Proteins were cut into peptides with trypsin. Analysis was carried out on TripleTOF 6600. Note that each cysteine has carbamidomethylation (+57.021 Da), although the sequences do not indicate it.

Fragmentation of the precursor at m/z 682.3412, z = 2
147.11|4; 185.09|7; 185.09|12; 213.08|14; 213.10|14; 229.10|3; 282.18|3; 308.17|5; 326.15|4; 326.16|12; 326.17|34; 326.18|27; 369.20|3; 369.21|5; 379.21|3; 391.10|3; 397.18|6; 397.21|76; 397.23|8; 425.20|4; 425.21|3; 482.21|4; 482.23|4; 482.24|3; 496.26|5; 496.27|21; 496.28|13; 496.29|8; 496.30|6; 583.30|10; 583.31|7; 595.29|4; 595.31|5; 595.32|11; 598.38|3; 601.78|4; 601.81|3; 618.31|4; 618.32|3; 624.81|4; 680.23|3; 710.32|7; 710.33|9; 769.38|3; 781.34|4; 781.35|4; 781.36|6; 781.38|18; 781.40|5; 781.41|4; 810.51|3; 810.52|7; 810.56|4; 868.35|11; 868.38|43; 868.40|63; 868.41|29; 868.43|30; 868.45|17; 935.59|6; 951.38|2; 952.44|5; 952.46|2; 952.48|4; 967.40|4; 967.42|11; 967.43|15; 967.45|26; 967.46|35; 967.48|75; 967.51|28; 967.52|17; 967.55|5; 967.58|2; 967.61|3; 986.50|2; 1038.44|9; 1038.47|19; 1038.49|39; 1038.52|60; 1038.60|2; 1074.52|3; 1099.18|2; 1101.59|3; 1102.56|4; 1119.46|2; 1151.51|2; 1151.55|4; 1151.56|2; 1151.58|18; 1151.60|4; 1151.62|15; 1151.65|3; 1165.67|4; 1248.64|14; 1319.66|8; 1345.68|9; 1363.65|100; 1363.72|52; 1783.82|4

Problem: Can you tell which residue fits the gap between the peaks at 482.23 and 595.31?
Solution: Gap: 113.08 | Match: leucine or isoleucine (L/I) | Residue mass: 113.08

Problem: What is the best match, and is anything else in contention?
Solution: DPLAVSADLGYDK
Conf.: 99%

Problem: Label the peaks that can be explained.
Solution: y1 147.11 | y3 425.21 | y4 482.23 | y5 595.31 | y6 710.33 | y7 781.38 | y8 868.40 | y9 967.48 | y10 1038.52 | y11 1151.60 | y12 1248.64 | b2 213.08 | b3 326.17 | b4 397.21 | b5 496.27 | b6 583.31 | b8 769.38 | b3-18 308.17 | a2 185.09 | a4 369.21 | internal PLA 282.18